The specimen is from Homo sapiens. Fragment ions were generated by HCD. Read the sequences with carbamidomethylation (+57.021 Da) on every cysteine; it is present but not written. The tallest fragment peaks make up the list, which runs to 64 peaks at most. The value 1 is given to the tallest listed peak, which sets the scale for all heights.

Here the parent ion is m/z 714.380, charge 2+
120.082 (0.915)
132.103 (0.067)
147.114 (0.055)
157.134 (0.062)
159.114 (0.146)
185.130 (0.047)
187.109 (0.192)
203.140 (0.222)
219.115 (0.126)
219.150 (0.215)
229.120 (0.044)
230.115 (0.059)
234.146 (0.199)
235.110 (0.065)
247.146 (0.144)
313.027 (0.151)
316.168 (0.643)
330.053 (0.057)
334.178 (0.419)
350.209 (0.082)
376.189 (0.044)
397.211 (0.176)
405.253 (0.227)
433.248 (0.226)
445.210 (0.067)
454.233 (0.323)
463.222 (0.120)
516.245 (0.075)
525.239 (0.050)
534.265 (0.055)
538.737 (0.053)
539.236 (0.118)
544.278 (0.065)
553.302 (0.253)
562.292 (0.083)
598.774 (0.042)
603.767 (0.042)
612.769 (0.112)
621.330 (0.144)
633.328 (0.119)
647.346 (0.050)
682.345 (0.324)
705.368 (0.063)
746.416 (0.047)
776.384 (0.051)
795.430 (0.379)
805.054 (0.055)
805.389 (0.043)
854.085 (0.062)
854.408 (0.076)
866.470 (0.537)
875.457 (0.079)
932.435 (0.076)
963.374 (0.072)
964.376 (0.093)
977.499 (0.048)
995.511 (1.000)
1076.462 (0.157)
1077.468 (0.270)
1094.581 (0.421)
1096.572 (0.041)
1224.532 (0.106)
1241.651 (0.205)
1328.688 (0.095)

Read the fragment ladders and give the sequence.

Neutral mass 1426.745 Da (precursor m/z 714.380, 2+).

Starting from water plus a proton (19.018), the y series reads from the C-terminus:
y1 147.114: +128.096 = K
y2 234.146: +87.032 = S
y3 397.211: +163.065 = Y
y4 454.233: +57.022 = G
y5 553.302: +99.069 = V
y6 682.345: +129.043 = E
y7 795.430: +113.085 = L/I
y8 866.470: +71.040 = A
y9 995.511: +129.041 = E
y10 1094.581: +99.070 = V
y11 1241.651: +147.070 = F
y12 1328.688: +87.037 = S
Between the last y ion and the whole peptide (MH+): 99.06 = V

For the b series, read from the N-terminus and start from a proton (1.007):
b2 187.109: +186.102 = a gap that may be S + V (this step gives no order)
b3 334.178: +147.069 = F
b4 433.248: +99.070 = V
b5 562.292: +129.044 = E
b6 633.328: +71.036 = A
b7 746.416: +113.088 = L/I
b8 875.457: +129.041 = E

Peptide matched to the spectrum: VSFVEALEVGYSK, computed mass 1426.734 Da. The masses do not tell L from I, so that choice is not read from the ladders.

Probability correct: 0.99
Ion assignments: 995.51 [y(9)], 120.08 [imm. F], 316.17 [b(3)-H2O], 866.47 [y(8)], 1094.58 [y(10)], 334.18 [b(3)], 795.43 [y(7)], 682.35 [y(6)], 454.23 [y(4)], 553.30 [y(5)], 405.25 [a(4)], 433.25 [b(4)], 219.15 [internal FV-CO], 1241.65 [y(11)], 234.15 [y(2)], 187.11 [b(2)], 397.21 [y(3)], 159.11 [a(2)], 247.15 [internal FV], 621.33 [y(11)++], 463.22 [internal SFVE], 633.33 [b(6)], 1328.69 [y(12)], 562.29 [b(5)], 875.46 [b(8)], 235.11 [internal SF], 544.28 [b(5)-H2O], 705.37 [precursor-H2O++], 157.13 [internal AL-CO], 147.11 [y(1)], 977.50 [y(9)-H2O], 746.42 [b(7)], 185.13 [internal AL], 376.19 [internal FVE], 229.12 [internal VE]